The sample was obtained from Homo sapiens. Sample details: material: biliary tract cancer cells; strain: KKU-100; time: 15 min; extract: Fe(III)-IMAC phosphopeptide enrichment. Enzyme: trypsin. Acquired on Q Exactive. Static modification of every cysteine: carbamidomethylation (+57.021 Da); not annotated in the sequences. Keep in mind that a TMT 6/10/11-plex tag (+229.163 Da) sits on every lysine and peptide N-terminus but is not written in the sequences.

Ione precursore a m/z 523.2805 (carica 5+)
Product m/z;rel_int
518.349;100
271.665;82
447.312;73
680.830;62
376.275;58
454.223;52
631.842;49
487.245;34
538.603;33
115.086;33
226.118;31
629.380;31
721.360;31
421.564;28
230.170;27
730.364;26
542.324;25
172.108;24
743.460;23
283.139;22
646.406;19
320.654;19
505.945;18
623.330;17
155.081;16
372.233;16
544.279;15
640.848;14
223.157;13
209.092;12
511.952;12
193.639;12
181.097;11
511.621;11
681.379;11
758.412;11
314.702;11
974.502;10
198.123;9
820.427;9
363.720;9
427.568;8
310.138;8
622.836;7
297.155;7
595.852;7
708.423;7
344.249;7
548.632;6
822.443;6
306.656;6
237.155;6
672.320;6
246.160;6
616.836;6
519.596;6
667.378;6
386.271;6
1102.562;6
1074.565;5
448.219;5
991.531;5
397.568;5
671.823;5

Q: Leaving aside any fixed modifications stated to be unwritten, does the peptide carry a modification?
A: Yes, it bears phosphorylation on S3.

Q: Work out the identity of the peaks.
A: 376.28 (y1 +K), 447.31 (y2 +A), 518.35 (y3 +A), 646.41 (y4 +Q), 743.46 (y5 +P), 372.23 (y5^2), 386.27 (b1 +R), 193.64 (b1^2), 237.16 (b2^2 +S), 320.65 (b3^2 +S[Phospho]), 448.22 (b6^2 +PSA), 680.83 (b10^2), 454.22 (b10^3), 730.36 (b11^2 +V), 487.25 (b11^3), 519.60 (b12^3 +P), 538.60 (b13^3 +G), 629.38 (y4-NH3), 363.72 (y5-NH3^2), 542.32 (b3-H3PO4), 271.67 (b3-H3PO4^2), 631.84 (b10-H3PO4^2), 671.82 (b10-H2O^2), 672.32 (b10-NH3^2), 681.38 (b11-H3PO4^2), 721.36 (b11-H2O^2), 758.41 (b13-H3PO4^2), 822.44 (b14-H3PO4^2), 155.08 (int PG), 198.12 (int QP-CO), 226.12 (int QP), 283.14 (int PGQ), 297.16 (int PQA), 310.14 (int PPD), 230.17 (tag ion)

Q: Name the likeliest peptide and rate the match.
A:
#1 RSS[Phospho]PSARPPDVPGQQPQAAK 95%

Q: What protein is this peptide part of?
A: E3 ubiquitin-protein ligase ZFP91 (ZFP91, Q96JP5), residues 81 to 100.